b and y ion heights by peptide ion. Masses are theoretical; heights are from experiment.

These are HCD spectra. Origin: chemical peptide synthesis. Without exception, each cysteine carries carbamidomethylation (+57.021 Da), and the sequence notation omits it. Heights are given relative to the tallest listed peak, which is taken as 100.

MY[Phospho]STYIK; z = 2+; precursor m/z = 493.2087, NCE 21
147.113 | 69.0 y1
260.197 | 18.0 y2
375.077 | 60.0 b2
423.260 | 10.0 y3
462.109 | 8.0 b3
524.308 | 8.0 y4
563.157 | 12.0 b4
611.340 | 82.0 y5
726.220 | 22.0 b5
839.305 | 20.0 b6
854.370 | 100.0 y6

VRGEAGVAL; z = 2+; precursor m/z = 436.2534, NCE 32
132.102 | 60.0 y1
203.139 | 46.0 y2
256.177 | 3.0 b2
285.653 | 2.0 b6++
335.188 | 1.0 b7++
442.241 | 6.0 b4
513.278 | 4.0 b5
570.299 | 78.0 b6
669.368 | 100.0 b7
740.405 | 46.0 b8

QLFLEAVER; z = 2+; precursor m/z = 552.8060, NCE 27
175.119 | 10.0 y1
242.150 | 30.0 b2
304.162 | 12.0 y2
358.701 | 8.0 y6++
389.218 | 16.0 b3
403.230 | 17.0 y3
432.235 | 9.0 y7++
474.267 | 67.0 y4
502.302 | 1.0 b4
603.310 | 100.0 y5
716.394 | 60.0 y6
863.462 | 99.0 y7
976.546 | 7.0 y8

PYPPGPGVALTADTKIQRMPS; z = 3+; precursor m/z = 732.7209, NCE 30
203.103 | 23.8 y2
261.123 | 61.9 b2
358.176 | 4.8 b3
430.245 | 9.5 y7++
480.768 | 57.2 y8++
490.244 | 9.5 y4
618.303 | 33.3 y5
624.324 | 4.8 y11++
716.385 | 9.5 y13++
731.387 | 42.9 y6
842.956 | 14.3 y16++
859.482 | 9.5 y7
871.467 | 19.1 y17++
919.993 | 61.9 y18++
960.530 | 14.3 y8
968.520 | 100.0 y19++
1075.556 | 4.8 y9
1247.641 | 4.8 y11

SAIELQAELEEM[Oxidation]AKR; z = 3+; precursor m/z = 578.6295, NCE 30
159.076 | 45.6 b2
175.119 | 50.0 y1
272.160 | 27.9 b3
374.251 | 7.4 y3
401.203 | 20.6 b4
446.731 | 5.9 y7++
514.287 | 7.4 b5
521.286 | 22.1 y4
546.771 | 35.3 y9++
610.801 | 41.2 y10++
650.329 | 27.9 y5
667.343 | 100.0 y11++
731.864 | 94.1 y12++
779.372 | 39.7 y6
780.385 | 10.3 b14++
788.406 | 67.6 y13++
892.456 | 32.3 y7
1021.498 | 26.5 y8
1092.535 | 41.2 y9

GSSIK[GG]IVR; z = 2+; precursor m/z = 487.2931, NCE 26
145.061 | 9.0 b2
175.119 | 27.0 y1
232.093 | 5.0 b3
274.187 | 26.0 y2
315.208 | 8.0 y4++
345.177 | 4.0 b4
371.750 | 30.0 y5++
387.271 | 43.0 y3
415.266 | 62.0 y6++
458.782 | 27.0 y7++
587.315 | 12.0 b5
629.409 | 100.0 y4
700.399 | 8.0 b6
742.493 | 24.0 y5
799.467 | 8.0 b7
829.525 | 25.0 y6

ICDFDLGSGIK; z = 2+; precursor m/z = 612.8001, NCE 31
147.113 | 6.0 y1
260.197 | 2.0 y2
274.122 | 23.0 b2
317.218 | 8.0 y3
389.149 | 11.0 b3
404.250 | 9.0 y4
461.272 | 26.0 y5
556.258 | 18.0 y10++
574.356 | 32.0 y6
651.244 | 2.0 b5
689.383 | 26.0 y7
836.451 | 38.0 y8
951.478 | 100.0 y9
965.403 | 2.0 b9
1111.509 | 59.0 y10

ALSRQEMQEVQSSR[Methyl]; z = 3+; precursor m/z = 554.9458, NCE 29
185.128 | 17.0 b2
189.135 | 8.0 y1
246.132 | 2.0 y4++
276.167 | 7.0 y2
295.666 | 7.0 y5++
343.185 | 6.0 b6++
363.199 | 42.0 y3
408.705 | 6.0 b7++
424.217 | 2.0 y7++
428.262 | 2.0 b4
472.735 | 15.0 b8++
491.257 | 100.0 y4
537.256 | 23.0 b9++
554.259 | 23.0 y9++
556.320 | 6.0 b5
590.326 | 60.0 y5
685.363 | 45.0 b6
719.368 | 54.0 y6
739.854 | 83.0 y12++
796.396 | 6.0 y13++
816.403 | 43.0 b7
847.427 | 22.0 y7
944.462 | 22.0 b8
1073.504 | 39.0 b9
1172.573 | 6.0 b10

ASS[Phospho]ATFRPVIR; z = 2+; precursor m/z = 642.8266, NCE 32
159.076 | 5.0 b2
175.119 | 100.0 y1
288.203 | 8.0 y2
320.716 | 7.0 y5++
394.250 | 15.0 y6++
444.774 | 20.0 y7++
480.293 | 70.0 y8++
484.324 | 62.0 y4
640.425 | 5.0 y5
801.329 | 5.0 b7

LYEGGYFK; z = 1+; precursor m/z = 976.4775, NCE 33
147.113 | 43.0 y1
277.155 | 37.0 b2
294.181 | 99.0 y2
406.197 | 14.0 b3
457.245 | 39.0 y3
514.266 | 35.0 y4
520.240 | 27.0 b5
571.287 | 100.0 y5
683.304 | 9.0 b6
700.330 | 64.0 y6
863.393 | 36.0 y7

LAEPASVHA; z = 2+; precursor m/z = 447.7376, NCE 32
185.128 | 90.0 b2
207.111 | 6.0 y4++
227.114 | 96.0 y2
291.156 | 36.0 y6++
314.171 | 9.0 b3
326.182 | 15.0 y3
413.214 | 27.0 y4
484.251 | 33.0 y5
581.304 | 100.0 y6
710.347 | 11.0 y7
781.384 | 15.0 y8

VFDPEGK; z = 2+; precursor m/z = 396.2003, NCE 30
147.113 | 17.0 y1
204.134 | 31.0 y2
247.144 | 8.0 b2
333.177 | 8.0 y3
362.171 | 2.0 b3
430.230 | 100.0 y4
545.257 | 27.0 y5
692.325 | 29.0 y6

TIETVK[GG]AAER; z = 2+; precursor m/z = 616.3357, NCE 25
175.119 | 7.0 y1
215.139 | 41.0 b2
304.162 | 9.0 y2
344.182 | 18.0 b3
375.199 | 11.0 y3
394.225 | 3.0 y6++
444.749 | 7.0 y7++
445.229 | 10.0 b4
446.236 | 22.0 y4
509.270 | 43.0 y8++
544.298 | 6.0 b5
565.812 | 6.0 y9++
688.374 | 47.0 y5
786.436 | 7.0 b6
787.442 | 20.0 y6
857.473 | 3.0 b7
888.490 | 51.0 y7
928.510 | 4.0 b8
1017.532 | 100.0 y8
1057.552 | 3.0 b9

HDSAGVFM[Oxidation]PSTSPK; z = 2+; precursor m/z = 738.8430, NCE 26
147.113 | 3.0 y1
244.166 | 34.0 y2
253.093 | 100.0 b2
331.198 | 12.0 y3
340.125 | 19.0 b3
411.162 | 20.0 b4
432.245 | 3.0 y4
468.184 | 9.0 b5
567.252 | 31.0 b6
616.330 | 38.0 y6
714.321 | 15.0 b7
763.365 | 14.0 y7
861.356 | 22.0 b8
910.434 | 35.0 y8
1009.502 | 6.0 y9
1066.524 | 27.0 y10
1137.561 | 17.0 y11
1146.488 | 3.0 b11
1224.593 | 74.0 y12
1233.521 | 12.0 b12
1339.620 | 34.0 y13